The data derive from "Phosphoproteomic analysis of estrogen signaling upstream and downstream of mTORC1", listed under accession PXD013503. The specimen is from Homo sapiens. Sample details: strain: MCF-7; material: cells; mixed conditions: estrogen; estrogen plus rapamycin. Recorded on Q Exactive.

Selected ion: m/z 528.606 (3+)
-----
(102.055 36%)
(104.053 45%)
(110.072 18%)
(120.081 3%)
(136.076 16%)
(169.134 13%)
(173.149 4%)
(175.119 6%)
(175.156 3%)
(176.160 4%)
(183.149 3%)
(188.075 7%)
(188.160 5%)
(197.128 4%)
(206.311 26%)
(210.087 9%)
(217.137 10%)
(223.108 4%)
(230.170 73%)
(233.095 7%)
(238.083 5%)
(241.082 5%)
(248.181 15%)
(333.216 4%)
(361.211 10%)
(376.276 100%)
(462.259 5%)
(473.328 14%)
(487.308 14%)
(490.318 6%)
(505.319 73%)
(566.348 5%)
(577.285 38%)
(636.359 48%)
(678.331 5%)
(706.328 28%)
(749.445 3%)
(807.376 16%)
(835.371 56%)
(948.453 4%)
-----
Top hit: (+229.16)-MTDEEIMEK(+229.16)
Confidence: confident
Alternative assignments: none
Modified residues: a TMT 6/10/11-plex tag on the N-terminus and a TMT 6/10/11-plex tag on K9; Explained intensity: 75%; Bond coverage: 8 of 8; Organism: Homo sapiens; Observed mass: 1582.796 Da
Marked peaks:
y1 376.276
y2 505.319
y3 636.359
y4 749.445
b1 361.211
b2 462.259
b3 577.285
b4 706.328
b5 835.371
b6 948.453
y2-H2O 487.308
a1 333.216
a4 678.331
a5 807.376
immonium E 102.055
immonium M 104.053
whole tag 230.170